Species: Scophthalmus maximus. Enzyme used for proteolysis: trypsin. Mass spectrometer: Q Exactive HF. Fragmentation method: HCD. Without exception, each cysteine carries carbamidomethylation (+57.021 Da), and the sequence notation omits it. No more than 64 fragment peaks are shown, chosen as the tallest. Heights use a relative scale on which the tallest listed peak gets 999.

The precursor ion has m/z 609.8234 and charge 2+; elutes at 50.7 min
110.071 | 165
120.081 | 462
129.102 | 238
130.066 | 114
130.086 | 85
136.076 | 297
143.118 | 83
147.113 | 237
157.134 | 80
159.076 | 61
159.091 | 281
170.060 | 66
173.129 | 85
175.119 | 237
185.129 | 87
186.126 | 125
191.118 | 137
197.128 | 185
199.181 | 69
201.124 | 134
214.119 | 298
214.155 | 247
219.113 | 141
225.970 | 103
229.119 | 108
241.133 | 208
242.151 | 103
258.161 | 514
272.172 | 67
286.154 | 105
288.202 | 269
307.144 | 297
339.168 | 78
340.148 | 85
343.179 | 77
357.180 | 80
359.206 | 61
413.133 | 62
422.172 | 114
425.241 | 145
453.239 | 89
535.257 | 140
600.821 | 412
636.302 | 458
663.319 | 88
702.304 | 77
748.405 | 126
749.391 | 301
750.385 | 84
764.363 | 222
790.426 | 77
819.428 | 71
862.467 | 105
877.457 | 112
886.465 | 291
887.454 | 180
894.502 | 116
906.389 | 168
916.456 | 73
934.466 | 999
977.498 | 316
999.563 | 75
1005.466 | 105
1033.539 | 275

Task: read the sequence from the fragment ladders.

A precursor at m/z 609.8234 with charge 2+ means a neutral mass of 1217.632 Da.

y ladder from the C-terminus, baseline water + proton = 19.018:
y1 147.113: +128.095 = K
y2 307.144: +160.031 = C(+57.02)
y3 422.172: +115.028 = D
y4 535.257: +113.085 = L/I
y5 636.302: +101.045 = T
y6 749.391: +113.089 = L/I
y7 862.467: +113.076 = L/I
y8 977.498: +115.031 = D
The last y ion falls 241.14 short of MH+, which corresponds to perhaps L/I + Q (order unknown)

The b series is read from the N-terminus and starts from a proton (1.007):
b2 242.151: +241.144 = perhaps L/I + Q (order unknown)
b3 357.180: +115.029 = D

These singly charged ions give only part of the sequence: {241.144}DLLTLDCK. L = Leu or Ile.

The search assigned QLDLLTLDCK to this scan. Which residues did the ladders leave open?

241.144 = QL (calculated 241.143)
Peptide mass: 1217.633 Da (calculated).

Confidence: 0.99
Ions assigned:
ion	m/z
y1 +K	147.113
y2 +C	307.144
y3 +D	422.172
y4 +L	535.257
y5 +T	636.302
y6 +L	749.391
y7 +L	862.467
y8 +D	977.498
b2 +QL	242.151
b3 +D	357.180
y1-H2O	129.102
y1-NH3	130.086
b3-H2O	339.168
b3-NH3	340.148
b4-NH3	453.239
b8-H2O	894.502
a2	214.155
precursor-H2O^2	600.821